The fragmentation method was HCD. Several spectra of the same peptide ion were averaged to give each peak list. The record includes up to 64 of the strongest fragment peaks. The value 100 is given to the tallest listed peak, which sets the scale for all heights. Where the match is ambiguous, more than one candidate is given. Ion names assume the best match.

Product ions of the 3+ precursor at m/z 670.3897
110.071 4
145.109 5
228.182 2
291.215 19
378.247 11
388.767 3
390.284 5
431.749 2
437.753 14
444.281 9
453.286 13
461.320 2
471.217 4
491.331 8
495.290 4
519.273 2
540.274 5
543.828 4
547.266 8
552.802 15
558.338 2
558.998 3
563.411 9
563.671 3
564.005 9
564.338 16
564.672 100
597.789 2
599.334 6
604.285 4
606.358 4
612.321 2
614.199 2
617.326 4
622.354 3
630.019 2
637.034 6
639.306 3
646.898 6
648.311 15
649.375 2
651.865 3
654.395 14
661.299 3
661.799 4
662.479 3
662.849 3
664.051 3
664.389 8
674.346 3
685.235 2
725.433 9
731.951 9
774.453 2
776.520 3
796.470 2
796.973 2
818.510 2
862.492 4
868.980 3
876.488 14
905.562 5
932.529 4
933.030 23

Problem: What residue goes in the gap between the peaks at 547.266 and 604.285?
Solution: A gap of 57.019 fits glycine (G), residue mass 57.021.

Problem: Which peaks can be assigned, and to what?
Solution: {"y1": 291.215, "y2": 563.411, "y3": 662.479, "y4": 776.520, "y4²⁺": 388.767, "y5": 905.562, "y5²⁺": 453.286, "y7²⁺": 646.898, "y9²⁺": 731.951, "y10²⁺": 796.470, "y11²⁺": 876.488, "b3": 547.266, "b4": 604.285, "b6²⁺": 495.290, "b7²⁺": 552.802, "b8²⁺": 617.326, "b9²⁺": 674.346, "y5-H2O²⁺": 444.281, "a3": 519.273, "p-H2O³⁺": 664.389, "GIK[iTRAQ4plex]D internal": 558.338, "intact tag": 145.109, "y10²⁺ M+1": 796.973}

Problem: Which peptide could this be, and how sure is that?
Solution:
#1 [iTRAQ4plex]-LC[Carbamidomethyl]EGIK[iTRAQ4plex]DENVK[iTRAQ4plex]K[iTRAQ4plex] (0.99)